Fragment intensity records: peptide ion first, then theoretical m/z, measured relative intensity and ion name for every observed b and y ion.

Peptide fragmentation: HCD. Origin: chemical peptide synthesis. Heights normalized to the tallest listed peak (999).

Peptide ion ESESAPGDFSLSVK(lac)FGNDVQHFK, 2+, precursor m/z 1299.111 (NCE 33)
<peaks>
1291.643	999 "y(10)"
1477.743	714 "y(12)"
944.458	539 "y(8)"
431.240	535 "y(3)"
1091.527	533 "y(9)"
658.367	363 "y(5)"
1047.518	340 "y(18)++"
1390.711	239 "y(11)"
559.299	238 "y(4)"
217.082	228 "b(2)"
1677.859	165 "y(14)"
147.113	154 "y(1)"
294.181	142 "y(2)"
773.394	133 "y(6)"
</peaks>

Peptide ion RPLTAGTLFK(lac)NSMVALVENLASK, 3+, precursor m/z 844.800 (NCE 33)
<peaks>
679.875	999 "b(12)++"
944.541	961 "y(9)"
957.552	774 "b(9)"
1043.609	734 "y(10)"
810.483	610 "b(8)"
147.113	488 "y(1)"
661.352	446 "y(6)"
1157.668	436 "b(10)"
760.420	430 "y(7)"
873.504	380 "y(8)"
532.309	373 "y(5)"
</peaks>

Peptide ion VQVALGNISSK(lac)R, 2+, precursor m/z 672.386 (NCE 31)
<peaks>
228.134	999 "b(2)"
833.448	670 "y(7)"
1017.569	509 "y(9)"
1116.637	496 "y(10)"
946.532	333 "y(8)"
327.203	309 "b(3)"
549.299	178 "y(4)"
175.119	150 "y(1)"
776.426	139 "y(6)"
398.240	87 "b(4)"
662.383	76 "y(5)"
462.267	58 "y(3)"
795.472	24 "b(8)"
511.324	23 "b(5)"
375.235	17 "y(2)"
509.288	12 "y(9)++"
558.822	3 "y(10)++"
568.345	2 "b(6)"
</peaks>

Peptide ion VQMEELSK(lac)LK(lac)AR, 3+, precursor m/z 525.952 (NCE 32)
<peaks>
559.356	999 "y(4)"
228.134	659 "b(2)"
446.272	632 "y(3)"
175.119	478 "y(1)"
246.156	379 "y(2)"
846.504	330 "y(6)"
759.472	301 "y(5)"
617.260	140 "b(5)"
359.175	132 "b(3)"
380.240	91 "y(5)++"
959.588	69 "y(7)"
730.344	66 "b(6)"
223.640	61 "y(3)++"
1017.492	48 "b(8)"
423.756	46 "y(6)++"
280.182	45 "y(4)++"
488.217	35 "b(4)"
1088.631	22 "y(8)"
674.861	21 "y(10)++"
665.850	12 "b(10)++"
480.298	11 "y(7)++"
1130.576	9 "b(9)"
817.376	8 "b(7)"
</peaks>

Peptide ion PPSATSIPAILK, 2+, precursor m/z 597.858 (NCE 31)
<peaks>
147.113	999 "y(1)"
260.197	738 "y(2)"
654.346	601 "b(7)"
822.436	542 "b(9)"
549.332	507 "y(11)++"
935.520	396 "b(10)"
541.262	220 "b(6)"
1000.604	220 "y(10)"
541.371	215 "y(5)"
1048.604	187 "b(11)"
195.113	168 "b(2)"
913.572	142 "y(9)"
454.230	141 "b(5)"
1097.656	133 "y(11)"
654.455	104 "y(6)"
353.182	102 "b(4)"
842.535	100 "y(8)"
741.487	73 "y(7)"
373.281	53 "y(3)"
444.318	13 "y(4)"
</peaks>

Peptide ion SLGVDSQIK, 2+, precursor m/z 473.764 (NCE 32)
<peaks>
746.404	999 "y(7)"
201.123	351 "b(2)"
590.314	238 "y(5)"
258.145	157 "b(3)"
475.287	108 "y(4)"
689.383	82 "y(6)"
147.113	59 "y(1)"
260.197	52 "y(2)"
388.255	19 "y(3)"
345.195	15 "y(6)++"
859.488	15 "y(8)"
357.213	14 "b(4)"
472.240	3 "b(5)"
295.661	1 "y(5)++"
687.331	1 "b(7)"
</peaks>

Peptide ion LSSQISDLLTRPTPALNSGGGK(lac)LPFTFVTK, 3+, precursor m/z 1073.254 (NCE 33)
<peaks>
839.466	999 "y(7)"
201.123	603 "b(2)"
147.113	571 "y(1)"
416.214	505 "b(4)"
248.160	499 "y(2)"
529.298	412 "b(5)"
952.550	381 "y(8)"
347.229	347 "y(3)"
494.297	319 "y(4)"
1345.232	304 "y(25)++"
</peaks>

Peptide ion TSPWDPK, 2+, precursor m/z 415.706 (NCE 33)
<peaks>
244.166	999 "y(2)"
147.113	217 "y(1)"
642.325	196 "y(5)"
189.087	143 "b(2)"
359.193	69 "y(3)"
545.272	35 "y(4)"
729.357	15 "y(6)"
365.182	13 "y(6)++"
321.666	7 "y(5)++"
</peaks>

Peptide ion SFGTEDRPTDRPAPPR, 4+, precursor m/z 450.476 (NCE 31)
<peaks>
522.266	999 "y(14)+++"
175.119	185 "y(1)"
388.220	143 "y(10)+++"
571.289	120 "y(15)+++"
503.259	106 "y(13)+++"
235.108	75 "b(2)"
537.314	73 "y(5)"
347.211	56 "y(6)++"
426.562	29 "y(11)+++"
503.775	25 "y(9)++"
185.116	22 "y(3)++"
542.262	21 "b(15)+++"
369.224	13 "y(3)"
272.172	9 "y(2)"
469.576	8 "y(12)+++"
754.384	5 "y(13)++"
292.129	4 "b(3)"
522.219	4 "b(5)"
693.415	3 "y(6)"
397.177	1 "b(7)++"
</peaks>